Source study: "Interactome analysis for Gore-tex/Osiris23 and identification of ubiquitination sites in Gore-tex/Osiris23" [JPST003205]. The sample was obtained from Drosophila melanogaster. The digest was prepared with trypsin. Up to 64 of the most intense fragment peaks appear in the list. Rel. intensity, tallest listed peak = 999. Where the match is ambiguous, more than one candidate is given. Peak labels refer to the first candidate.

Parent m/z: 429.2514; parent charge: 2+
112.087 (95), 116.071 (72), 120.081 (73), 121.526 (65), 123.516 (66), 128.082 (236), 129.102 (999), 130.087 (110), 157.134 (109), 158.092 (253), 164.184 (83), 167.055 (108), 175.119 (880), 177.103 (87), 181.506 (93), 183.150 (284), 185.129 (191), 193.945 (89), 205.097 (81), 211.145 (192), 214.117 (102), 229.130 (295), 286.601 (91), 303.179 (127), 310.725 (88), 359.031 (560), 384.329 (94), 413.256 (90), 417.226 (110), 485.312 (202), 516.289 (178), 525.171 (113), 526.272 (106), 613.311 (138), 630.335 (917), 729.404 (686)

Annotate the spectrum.
175.119 y1 +R, 303.179 y2 +Q, 417.226 y3 +N, 516.289 y4 +V, 630.335 y5 +N, 729.404 y6 +V, 158.092 y1-NH3, 613.311 y5-NH3, 211.145 b2-NH3, 112.087 imm(R-NH3)

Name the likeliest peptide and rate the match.
1. KVNVNQR | 99%